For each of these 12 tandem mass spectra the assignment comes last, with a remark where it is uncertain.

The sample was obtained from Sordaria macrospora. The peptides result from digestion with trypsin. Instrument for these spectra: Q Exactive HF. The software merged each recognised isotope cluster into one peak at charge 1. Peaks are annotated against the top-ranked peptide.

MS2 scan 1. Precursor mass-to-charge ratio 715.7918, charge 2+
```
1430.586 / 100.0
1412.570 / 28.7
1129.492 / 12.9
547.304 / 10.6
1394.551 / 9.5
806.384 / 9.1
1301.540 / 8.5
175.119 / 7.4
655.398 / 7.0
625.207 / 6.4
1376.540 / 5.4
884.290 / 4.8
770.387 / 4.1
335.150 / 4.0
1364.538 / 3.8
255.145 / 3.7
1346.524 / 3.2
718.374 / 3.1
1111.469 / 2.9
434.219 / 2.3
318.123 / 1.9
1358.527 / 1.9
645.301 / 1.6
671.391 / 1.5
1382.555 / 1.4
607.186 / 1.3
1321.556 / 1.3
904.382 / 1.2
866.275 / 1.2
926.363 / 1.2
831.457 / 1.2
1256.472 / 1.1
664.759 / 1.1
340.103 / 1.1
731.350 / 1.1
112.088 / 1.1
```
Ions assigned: y1 +R (175.12) | y2 +C(cam) (335.15) | y3 +V (434.22) | y4 +L (547.30) | y7 +GSD (806.38) | y12 (1301.54) | b6 (625.21) | b9 +GSD (884.29) | b12 +LVC(cam) (1256.47) | y2-NH3 (318.12) | y5-NH3 (645.30) | y6-H2O (731.35) | y8-NH3 (904.38) | b9-H2O (866.28) | precursor (1430.59) | immonium R-NH3 (112.09)
Sequence: EGDSVDGSDLVC(cam)R plus a sodium ion in place of a proton (+21.982 Da), site not determined
Estimated confidence: 90%

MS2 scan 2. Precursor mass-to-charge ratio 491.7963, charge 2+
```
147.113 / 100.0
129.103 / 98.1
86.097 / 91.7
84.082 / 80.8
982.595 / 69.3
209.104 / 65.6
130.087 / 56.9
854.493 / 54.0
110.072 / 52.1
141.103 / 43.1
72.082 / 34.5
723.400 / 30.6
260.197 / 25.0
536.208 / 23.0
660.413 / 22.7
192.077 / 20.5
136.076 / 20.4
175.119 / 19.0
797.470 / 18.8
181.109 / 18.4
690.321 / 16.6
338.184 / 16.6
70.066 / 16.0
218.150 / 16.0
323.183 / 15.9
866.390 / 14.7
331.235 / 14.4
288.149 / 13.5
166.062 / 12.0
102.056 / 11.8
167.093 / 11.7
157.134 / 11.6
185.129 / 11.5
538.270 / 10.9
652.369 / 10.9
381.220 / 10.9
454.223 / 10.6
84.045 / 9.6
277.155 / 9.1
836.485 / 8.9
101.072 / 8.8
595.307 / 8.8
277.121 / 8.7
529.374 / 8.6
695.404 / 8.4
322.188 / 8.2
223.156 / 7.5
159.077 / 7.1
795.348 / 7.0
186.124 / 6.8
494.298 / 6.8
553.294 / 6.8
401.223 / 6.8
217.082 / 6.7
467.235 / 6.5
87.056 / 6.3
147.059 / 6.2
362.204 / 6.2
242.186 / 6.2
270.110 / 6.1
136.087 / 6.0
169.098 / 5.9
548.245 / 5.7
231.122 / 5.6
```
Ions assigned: y1 +K (147.11) | y2 +L (260.20) | y3 +A (331.24) | y5 +VV (529.37) | y6 +M (660.41) | y7 +H (797.47) | b2 +K(cam)H (323.18) | b3 +M (454.22) | b4 +V (553.29) | b5 +V (652.37) | b6 +A (723.40) | b6^2 (362.20) | b7 +L (836.49) | y1-H2O (129.10) | y1-NH3 (130.09) | y2-H2O (242.19) | a6 (695.40) | precursor (982.60) | int. MVVA (401.22) | immonium V (72.08) | immonium K-NH3 (84.08) | immonium L/I (86.10) | immonium H (110.07)
Sequence: K(cam)HMVVALK
Estimated confidence: 65%
Alternative assignments: KH(cam)MVVALK (confidence 10%); something else (confidence 25%)
The doubt is over which residue is modified.

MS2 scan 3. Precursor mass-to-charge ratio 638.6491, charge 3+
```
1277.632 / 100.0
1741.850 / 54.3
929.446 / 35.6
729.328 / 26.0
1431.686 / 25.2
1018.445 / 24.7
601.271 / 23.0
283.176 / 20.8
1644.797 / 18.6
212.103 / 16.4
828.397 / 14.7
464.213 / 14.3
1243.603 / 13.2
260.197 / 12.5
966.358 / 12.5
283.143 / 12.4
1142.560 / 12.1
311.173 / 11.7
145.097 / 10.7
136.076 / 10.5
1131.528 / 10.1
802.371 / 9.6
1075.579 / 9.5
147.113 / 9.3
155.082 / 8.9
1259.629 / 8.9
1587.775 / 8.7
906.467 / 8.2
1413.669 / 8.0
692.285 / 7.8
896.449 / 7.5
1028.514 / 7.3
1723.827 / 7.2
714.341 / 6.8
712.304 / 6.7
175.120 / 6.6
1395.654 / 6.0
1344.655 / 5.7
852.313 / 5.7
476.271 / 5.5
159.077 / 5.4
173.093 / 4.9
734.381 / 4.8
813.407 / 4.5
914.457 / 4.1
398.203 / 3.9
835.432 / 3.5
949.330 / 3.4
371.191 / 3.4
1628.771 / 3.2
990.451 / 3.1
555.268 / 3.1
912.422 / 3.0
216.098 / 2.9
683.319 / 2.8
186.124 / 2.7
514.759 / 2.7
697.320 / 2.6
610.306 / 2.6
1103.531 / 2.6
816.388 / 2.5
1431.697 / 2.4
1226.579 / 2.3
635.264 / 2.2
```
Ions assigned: y1 +R (175.12) | y4 +SSS(fo) (464.21) | y5 +H (601.27) | y6 +Q (729.33) | y7 +V (828.40) | y8 +T (929.45) | y9 +V (1028.51) | y9^2 (514.76) | y10 +N (1142.56) | y11 +T (1243.60) | y12 +T (1344.66) | y13 +S (1431.69) | y15 +GV (1587.78) | y16 +G (1644.80) | y17 +P (1741.85) | b2 +TA (173.09) | y6-NH3 (712.30) | y8-NH3 (912.42) | y11-NH3 (1226.58) | y13-H2O (1413.67) | y17-H2O (1723.83) | b2-H2O (155.08) | a2 (145.10) | int. PGG (212.10) | int. TN (216.10) | int. APGG (283.14) | int. PGGV (311.17) | int. PGGVS (398.20)
Sequence: TAPGGVSTTNVTVQHSSS(fo)R
Estimated confidence: 30%
Alternative assignments: TAPGGVSTTNVTVQHS(fo)SSR (confidence 30%); TAPGGVSTTNVTVQHSS(fo)SR (confidence 30%)
The doubt is over which residue is modified.

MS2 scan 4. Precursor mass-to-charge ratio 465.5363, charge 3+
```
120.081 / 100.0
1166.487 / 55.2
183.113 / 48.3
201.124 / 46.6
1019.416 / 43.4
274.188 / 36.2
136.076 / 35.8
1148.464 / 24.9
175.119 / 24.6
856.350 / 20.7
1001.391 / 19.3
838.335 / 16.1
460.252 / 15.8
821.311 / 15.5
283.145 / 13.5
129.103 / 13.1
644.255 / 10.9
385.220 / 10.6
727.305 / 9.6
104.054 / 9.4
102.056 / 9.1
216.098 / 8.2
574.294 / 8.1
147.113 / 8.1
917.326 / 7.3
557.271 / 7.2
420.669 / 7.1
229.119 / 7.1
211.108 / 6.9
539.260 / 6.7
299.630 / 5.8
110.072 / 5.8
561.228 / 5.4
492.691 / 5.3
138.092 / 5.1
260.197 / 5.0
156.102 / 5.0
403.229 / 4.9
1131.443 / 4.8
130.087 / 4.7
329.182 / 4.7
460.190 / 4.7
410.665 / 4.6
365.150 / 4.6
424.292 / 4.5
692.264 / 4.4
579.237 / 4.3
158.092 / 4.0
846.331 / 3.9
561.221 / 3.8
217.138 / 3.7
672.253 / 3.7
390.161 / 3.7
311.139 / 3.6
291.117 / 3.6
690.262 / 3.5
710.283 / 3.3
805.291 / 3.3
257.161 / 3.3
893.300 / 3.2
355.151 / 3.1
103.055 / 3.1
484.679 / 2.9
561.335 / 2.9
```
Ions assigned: y1 +R (175.12) | y2 +V (274.19) | y3 +E (403.23) | y4 +G (460.25) | y5 +N (574.29) | y7 +E(na)M (856.35) | y8 +Y (1019.42) | y9 +F (1166.49) | b2 +EV (229.12) | b4 +FY (539.26) | b5 +E(na) (690.26) | b6 +M (821.31) | y1-NH3 (158.09) | y2-NH3 (257.16) | y3-H2O (385.22) | y5-NH3 (557.27) | y7-H2O (838.34) | y9-H2O (1148.46) | b2-H2O (211.11) | b5-H2O (672.25) | a1 (102.06) | a2 (201.12) | int. FY-CO (283.15) | int. FY (311.14) | int. VFYE(na) (561.23) | immonium M (104.05) | immonium F (120.08) | immonium Y (136.08)
Sequence: EVFYEMNGEVR and a sodium ion in place of a proton (+21.982 Da), position not fixed by the fragments
Estimated confidence: 90%

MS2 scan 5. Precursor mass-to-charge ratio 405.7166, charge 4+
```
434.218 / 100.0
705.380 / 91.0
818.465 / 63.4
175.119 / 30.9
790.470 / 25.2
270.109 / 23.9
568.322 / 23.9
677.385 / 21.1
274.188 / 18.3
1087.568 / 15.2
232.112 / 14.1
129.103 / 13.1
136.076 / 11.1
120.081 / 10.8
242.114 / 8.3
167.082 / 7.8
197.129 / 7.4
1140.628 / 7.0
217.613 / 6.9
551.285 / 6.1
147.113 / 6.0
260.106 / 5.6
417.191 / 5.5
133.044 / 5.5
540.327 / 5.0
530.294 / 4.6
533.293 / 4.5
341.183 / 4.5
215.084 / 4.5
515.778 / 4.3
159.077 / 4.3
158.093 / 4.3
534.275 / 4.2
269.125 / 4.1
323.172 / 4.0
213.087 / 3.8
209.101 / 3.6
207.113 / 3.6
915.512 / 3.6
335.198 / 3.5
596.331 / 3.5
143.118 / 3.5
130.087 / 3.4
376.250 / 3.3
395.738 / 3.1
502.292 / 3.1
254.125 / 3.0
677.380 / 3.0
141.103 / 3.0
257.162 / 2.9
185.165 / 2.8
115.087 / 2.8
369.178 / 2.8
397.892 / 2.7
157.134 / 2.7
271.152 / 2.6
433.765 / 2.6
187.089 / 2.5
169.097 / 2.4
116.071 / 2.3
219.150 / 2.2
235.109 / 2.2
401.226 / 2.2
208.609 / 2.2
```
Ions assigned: y1 +R (175.12) | y2 +V (274.19) | y3 +C(cam) (434.22) | y3^2 (217.61) | y4 +V (533.29) | b2 +NR (271.15) | b5 +PSL (568.32) | b6 +H (705.38) | b7 +I (818.47) | b8 +P (915.51) | b9^2 +N(deam) (515.78) | b10 +G (1087.57) | y1-NH3 (158.09) | y2-NH3 (257.16) | y3-NH3 (417.19) | y3-NH3^2 (209.10) | b2-NH3 (254.13) | b7-NH3^2 (401.23) | a5 (540.33) | a6 (677.39) | a7 (790.47) | int. PN(deam) (213.09) | int. VC(cam)-CO (232.11) | int. VC(cam) (260.11) | int. PN(deam)G (270.11) | int. PN(deam)GV (369.18) | immonium C(cam) (133.04)
Sequence: NRPSLHIPN(deam)GVC(cam)VR
Estimated confidence: 90%

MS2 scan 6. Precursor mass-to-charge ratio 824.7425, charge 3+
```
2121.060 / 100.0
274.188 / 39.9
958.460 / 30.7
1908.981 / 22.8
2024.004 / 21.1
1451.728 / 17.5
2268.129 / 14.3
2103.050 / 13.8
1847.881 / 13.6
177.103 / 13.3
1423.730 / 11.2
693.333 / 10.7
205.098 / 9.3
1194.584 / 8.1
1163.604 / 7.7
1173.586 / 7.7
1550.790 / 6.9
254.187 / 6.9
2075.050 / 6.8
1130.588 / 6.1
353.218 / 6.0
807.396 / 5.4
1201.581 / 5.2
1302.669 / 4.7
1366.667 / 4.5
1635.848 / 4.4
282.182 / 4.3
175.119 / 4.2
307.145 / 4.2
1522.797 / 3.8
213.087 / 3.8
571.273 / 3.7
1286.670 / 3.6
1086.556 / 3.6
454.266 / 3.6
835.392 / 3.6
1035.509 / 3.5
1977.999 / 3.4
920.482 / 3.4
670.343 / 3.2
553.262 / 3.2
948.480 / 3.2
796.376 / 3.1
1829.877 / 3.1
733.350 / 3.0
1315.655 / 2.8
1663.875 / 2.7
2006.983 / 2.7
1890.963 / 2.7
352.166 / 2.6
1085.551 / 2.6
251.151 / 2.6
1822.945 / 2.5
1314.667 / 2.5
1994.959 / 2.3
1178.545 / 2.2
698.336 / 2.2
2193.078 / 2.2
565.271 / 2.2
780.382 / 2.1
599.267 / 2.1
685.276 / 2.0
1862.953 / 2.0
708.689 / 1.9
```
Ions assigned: y1 +R (175.12) | y2 +V (274.19) | y6 (733.35) | y8 +PQ (958.46) | y9 +K (1086.56) | y10 +S(fo) (1201.58) | y11 +L (1314.67) | y12 +H (1451.73) | y13 +V (1550.79) | y14 +L (1663.88) | y17 +SGT (1908.98) | y18 +D (2024.00) | y19 +P (2121.06) | y20 +F (2268.13) | b2 +GF (205.10) | b3 +F (352.17) | y17-H2O (1890.96) | y18-NH3 (2006.98) | y19-H2O (2103.05) | a2 (177.10) | int. PD (213.09) | int. HL (251.15) | int. LS(fo)KP (454.27) | int. PDSGTL (571.27) | int. PQTNED (685.28)
Sequence: GFFPDSGTLVHLS(fo)KPQTNEDVR
Estimated confidence: 70%
Alternative assignments: GFFPDS(fo)GTLVHLSKPQTNEDVR (confidence 10%); something else (confidence 20%)
The doubt is over which residue is modified.

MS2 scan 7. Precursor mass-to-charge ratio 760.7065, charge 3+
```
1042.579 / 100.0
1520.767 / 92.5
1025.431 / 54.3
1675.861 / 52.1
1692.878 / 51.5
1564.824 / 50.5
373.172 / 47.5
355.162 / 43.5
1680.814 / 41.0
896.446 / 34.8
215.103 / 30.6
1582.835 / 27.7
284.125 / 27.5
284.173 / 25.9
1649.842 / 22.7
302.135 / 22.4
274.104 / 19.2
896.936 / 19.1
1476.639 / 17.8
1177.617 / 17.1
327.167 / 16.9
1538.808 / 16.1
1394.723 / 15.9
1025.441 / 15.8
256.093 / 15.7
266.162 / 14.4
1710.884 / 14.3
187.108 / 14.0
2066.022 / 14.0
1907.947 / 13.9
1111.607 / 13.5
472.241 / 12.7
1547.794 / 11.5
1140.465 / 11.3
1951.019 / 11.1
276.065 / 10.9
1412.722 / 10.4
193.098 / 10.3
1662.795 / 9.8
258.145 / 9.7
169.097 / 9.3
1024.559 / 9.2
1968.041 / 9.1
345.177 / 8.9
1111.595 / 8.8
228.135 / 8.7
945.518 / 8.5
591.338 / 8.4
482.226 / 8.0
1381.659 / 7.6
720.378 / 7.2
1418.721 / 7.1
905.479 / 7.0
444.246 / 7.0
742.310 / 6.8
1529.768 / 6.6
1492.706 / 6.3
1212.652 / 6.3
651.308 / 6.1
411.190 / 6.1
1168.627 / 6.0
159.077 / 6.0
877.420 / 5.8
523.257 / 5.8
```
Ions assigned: y2 +HK (284.17) | y5 +GHI (591.34) | y6 +E (720.38) | y8 +PK (945.52) | y9 +P (1042.58) | y12 +ATS(ph) (1381.66) | y15 +GLE (1680.81) | y17 +VQ (1907.95) | y19 +SA (2066.02) | b2 +VD (215.10) | b3 +S (302.14) | b4 +A (373.17) | b5 +V (472.24) | y2-H2O (266.16) | y9-H2O (1024.56) | y10-H3PO4 (1111.60) | y11-H3PO4 (1212.65) | y13-H3PO4 (1412.72) | y13-H2O (1492.71) | y15-H3PO4 (1582.84) | y15-H2O (1662.80) | y16-H3PO4 (1710.88) | y17-H3PO4^2 (905.48) | y19-H3PO4 (1968.04) | b3-H2O (284.13) | b4-H2O (355.16) | a2 (187.11) | a4 (345.18) | a5 (444.25) | int. SA (159.08) | int. VQ (228.14) | int. DSA-H2O (256.09) | int. KE (258.15) | int. DSA (274.10)
Sequence: VDSAVQGLEATS(ph)PPKEGHIHK
Estimated confidence: 98%

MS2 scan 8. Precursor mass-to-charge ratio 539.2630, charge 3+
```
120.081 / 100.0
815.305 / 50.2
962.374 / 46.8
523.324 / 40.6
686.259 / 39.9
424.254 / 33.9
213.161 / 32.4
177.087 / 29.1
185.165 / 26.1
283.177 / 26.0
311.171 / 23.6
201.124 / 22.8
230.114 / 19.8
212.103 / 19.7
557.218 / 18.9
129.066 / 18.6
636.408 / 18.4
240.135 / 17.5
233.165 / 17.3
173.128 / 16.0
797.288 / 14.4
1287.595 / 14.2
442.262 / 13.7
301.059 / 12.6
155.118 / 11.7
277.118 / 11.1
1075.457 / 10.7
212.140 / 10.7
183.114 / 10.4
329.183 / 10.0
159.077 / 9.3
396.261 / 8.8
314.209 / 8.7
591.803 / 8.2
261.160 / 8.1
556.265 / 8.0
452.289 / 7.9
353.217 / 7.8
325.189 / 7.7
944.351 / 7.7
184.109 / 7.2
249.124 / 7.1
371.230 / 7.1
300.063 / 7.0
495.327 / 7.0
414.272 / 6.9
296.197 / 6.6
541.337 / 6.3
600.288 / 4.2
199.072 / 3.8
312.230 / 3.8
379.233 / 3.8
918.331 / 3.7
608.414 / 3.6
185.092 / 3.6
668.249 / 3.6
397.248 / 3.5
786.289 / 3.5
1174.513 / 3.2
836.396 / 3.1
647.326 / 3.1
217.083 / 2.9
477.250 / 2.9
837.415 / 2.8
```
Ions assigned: y2 +SA (177.09) | y5 +TQE(na) (557.22) | y6 +E (686.26) | y7 +E (815.31) | y8 +F (962.37) | y9 +L (1075.46) | b2 +AG (129.07) | b3 +T (230.11) | b4 +V (329.18) | b6 +LV (541.34) | y2-H2O (159.08) | y6-H2O (668.25) | y7-H2O (797.29) | b3-H2O (212.10) | b4-H2O (311.17) | b5-H2O (424.25) | b6-H2O (523.32) | b7-H2O (636.41) | int. TV-CO (173.13) | int. TV-H2O (183.11) | int. VL-CO (185.17) | int. TV (201.12) | int. VL (213.16) | int. LF-CO (233.17) | int. FE-CO (249.12) | int. LF (261.16) | int. FE (277.12) | int. TVL-H2O (296.20) | int. VLV (312.23) | int. TVL (314.21) | int. GTVL (371.23) | immonium F (120.08)
Sequence: AGTVLVLFEETQESA plus a sodium ion in place of a proton (+21.982 Da), site not determined
Estimated confidence: 90%

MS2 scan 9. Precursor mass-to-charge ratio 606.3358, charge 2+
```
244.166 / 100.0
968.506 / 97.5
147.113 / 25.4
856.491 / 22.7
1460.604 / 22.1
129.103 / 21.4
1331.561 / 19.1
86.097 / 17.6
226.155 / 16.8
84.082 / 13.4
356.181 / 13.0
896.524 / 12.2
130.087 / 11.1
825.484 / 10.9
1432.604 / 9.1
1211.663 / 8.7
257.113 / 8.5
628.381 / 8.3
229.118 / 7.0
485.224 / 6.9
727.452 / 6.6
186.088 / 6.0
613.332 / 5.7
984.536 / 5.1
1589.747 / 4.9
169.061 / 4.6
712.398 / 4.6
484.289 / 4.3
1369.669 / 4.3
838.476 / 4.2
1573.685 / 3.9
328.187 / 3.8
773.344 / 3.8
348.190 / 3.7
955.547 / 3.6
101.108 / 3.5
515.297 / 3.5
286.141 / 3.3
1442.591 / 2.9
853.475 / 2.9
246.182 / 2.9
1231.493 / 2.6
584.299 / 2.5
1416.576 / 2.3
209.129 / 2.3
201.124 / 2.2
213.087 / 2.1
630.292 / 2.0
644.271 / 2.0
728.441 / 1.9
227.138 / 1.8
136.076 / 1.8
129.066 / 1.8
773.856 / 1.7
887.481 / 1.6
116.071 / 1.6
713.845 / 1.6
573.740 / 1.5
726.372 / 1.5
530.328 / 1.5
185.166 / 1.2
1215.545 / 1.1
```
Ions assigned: y1 +K (147.11) | y2 +P (244.17) | y4 +RD (515.30) | y5 +L (628.38) | y6 +V (727.45) | y7 +E (856.49) | y8 +V (955.55) | b2 +(fo)-DL (257.11) | b3 +V (356.18) | b4 +E (485.22) | b5 +V (584.30) | b7 +LR (853.48) | b8 +D (968.51) | y1-H2O (129.10) | y1-NH3 (130.09) | y2-H2O (226.16) | y2-NH3 (227.14) | y7-H2O (838.48) | a2 (229.12) | a3 (328.19) | a7 (825.48) | precursor (1211.66) | int. DP (213.09) | int. VLRD (484.29) | immonium K-NH3 (84.08) | immonium L/I (86.10) | immonium K (101.11)
Sequence: (fo)-DLVEVLRDPK
Estimated confidence: 90%

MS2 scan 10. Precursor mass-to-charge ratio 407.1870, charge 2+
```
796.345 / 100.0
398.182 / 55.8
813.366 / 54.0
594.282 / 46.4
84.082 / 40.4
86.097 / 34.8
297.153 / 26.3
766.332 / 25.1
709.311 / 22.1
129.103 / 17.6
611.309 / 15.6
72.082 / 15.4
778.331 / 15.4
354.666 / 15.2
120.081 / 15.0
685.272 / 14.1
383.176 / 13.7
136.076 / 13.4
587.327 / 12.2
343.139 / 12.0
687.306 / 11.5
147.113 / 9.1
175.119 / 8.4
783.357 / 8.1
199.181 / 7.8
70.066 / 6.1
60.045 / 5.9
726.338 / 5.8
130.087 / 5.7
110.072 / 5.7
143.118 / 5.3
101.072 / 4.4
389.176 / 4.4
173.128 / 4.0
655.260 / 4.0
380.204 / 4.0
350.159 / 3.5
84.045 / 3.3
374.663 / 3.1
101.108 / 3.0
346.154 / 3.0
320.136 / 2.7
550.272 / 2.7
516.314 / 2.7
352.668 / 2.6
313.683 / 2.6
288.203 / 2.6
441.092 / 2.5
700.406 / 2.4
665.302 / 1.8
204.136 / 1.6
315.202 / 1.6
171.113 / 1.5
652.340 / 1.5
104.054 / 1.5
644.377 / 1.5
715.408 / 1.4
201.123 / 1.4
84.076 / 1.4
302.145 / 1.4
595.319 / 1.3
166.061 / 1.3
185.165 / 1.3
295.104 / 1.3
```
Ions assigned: y1 +K (147.11) | y5 (611.31) | y6 +D (726.34) | b4 (441.09) | y1-H2O (129.10) | y1-NH3 (130.09) | y5-NH3 (594.28) | y5-H2O^2 (297.15) | y6-NH3 (709.31) | y6-H2O^2 (354.67) | a1 (60.05) | precursor-H2O^2 (398.18) | precursor (813.37) | immonium K-NH3 (84.08) | immonium L/I (86.10) | immonium K (101.11)
Sequence: SDAELLK + a calcium ion in place of two protons (+37.947 Da) (site open)
Estimated confidence: 90%

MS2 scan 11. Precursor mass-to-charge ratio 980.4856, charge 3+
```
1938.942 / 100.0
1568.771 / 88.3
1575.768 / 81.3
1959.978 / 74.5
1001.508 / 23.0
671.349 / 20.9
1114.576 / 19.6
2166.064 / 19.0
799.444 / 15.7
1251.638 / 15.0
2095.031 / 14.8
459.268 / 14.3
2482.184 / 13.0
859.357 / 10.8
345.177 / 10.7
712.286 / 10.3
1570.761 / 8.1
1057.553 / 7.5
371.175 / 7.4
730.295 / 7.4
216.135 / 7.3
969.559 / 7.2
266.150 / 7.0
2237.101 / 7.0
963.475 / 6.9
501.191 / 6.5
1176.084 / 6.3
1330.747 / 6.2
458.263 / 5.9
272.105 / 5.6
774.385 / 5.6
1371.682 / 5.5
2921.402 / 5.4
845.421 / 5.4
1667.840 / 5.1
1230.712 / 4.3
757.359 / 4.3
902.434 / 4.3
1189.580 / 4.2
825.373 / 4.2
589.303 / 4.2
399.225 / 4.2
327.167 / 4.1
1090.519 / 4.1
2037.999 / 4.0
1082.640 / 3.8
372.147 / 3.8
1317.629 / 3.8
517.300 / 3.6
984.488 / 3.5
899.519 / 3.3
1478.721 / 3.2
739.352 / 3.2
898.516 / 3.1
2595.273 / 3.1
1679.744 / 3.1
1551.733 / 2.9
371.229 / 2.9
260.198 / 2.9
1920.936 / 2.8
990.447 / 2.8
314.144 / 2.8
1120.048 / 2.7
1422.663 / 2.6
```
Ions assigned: y2 +LK (260.20) | y4 +EQ (517.30) | y9 (1057.55) | y10 +G (1114.58) | y11 +H (1251.64) | y14 +PGY (1568.77) | y15 +V (1667.84) | y17 +PC(pam) (1938.94) | y18 +V (2038.00) | y19 +G (2095.03) | y20 +A (2166.06) | y21 +A (2237.10) | y22^2 +N (1176.08) | y23 +M (2482.18) | y24 +I (2595.27) | b2 +SK (216.14) | b3 +E (345.18) | b4 +I (458.26) | b5 +M (589.30) | b7 +NA (774.39) | b8 +A (845.42) | b9 +G (902.43) | b10 +V (1001.51) | b13 +PC(pam)V (1371.68) | y3-NH3 (371.23) | y14-NH3 (1551.73) | y17-H2O (1920.94) | b3-H2O (327.17) | b7-NH3 (757.36) | b10-NH3 (984.49) | int. PC(pam) (272.11) | int. NAAG (314.14) | int. VPC(pam) (371.18)
Sequence: SKEIMNAAGVPC(pam)VPGYHGPEQSVEQLK
Estimated confidence: 75%
Alternative assignments: something else (confidence 25%)

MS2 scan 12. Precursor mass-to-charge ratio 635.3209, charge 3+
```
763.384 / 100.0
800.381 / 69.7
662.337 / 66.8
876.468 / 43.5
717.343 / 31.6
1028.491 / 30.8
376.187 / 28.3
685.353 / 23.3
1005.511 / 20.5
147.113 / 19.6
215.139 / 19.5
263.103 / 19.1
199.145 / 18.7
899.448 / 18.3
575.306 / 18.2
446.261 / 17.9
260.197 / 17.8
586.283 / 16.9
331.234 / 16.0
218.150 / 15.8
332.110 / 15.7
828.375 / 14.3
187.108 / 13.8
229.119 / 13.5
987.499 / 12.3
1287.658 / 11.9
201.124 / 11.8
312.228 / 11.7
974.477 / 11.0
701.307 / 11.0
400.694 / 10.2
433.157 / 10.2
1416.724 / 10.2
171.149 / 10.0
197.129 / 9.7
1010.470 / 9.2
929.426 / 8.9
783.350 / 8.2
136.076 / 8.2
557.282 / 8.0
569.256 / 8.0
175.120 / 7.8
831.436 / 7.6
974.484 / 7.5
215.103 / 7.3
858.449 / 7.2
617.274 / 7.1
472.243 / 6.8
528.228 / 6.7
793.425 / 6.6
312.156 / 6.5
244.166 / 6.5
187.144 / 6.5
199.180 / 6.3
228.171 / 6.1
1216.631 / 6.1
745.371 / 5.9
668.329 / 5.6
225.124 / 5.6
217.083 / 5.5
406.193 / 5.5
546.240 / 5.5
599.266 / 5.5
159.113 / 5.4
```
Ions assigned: y1 +K (147.11) | y2 +A (218.15) | y3 +L (331.23) | y4 +D (446.26) | y5 +E (575.31) | y6 +S (662.34) | y7 +T (763.38) | y8 +L (876.47) | y9 +E (1005.51) | b2 +VK (228.17) | b4 +EN(deam) (472.24) | b5 +N (586.28) | b6 +V (685.35) | b7 +D (800.38) | b7^2 (400.69) | b8 +V (899.45) | b9 +E (1028.49) | y2-NH3 (201.12) | y7-H2O (745.37) | y9-H2O (987.50) | b5-NH3 (569.26) | b6-NH3 (668.33) | b7-NH3 (783.35) | int. VD-CO (187.11) | int. LT-CO (187.14) | int. LT-H2O (197.13) | int. VD (215.10) | int. LT (215.14) | int. SE (217.08) | int. VE (229.12) | int. SED (332.11) | int. TSED (433.16)
Sequence: VKEN(deam)NVDVELTSEDLAK
Estimated confidence: 90%
Alternative assignments: VKENN(deam)VDVELTSEDLAK (confidence 5%)
The doubt is over which residue is modified.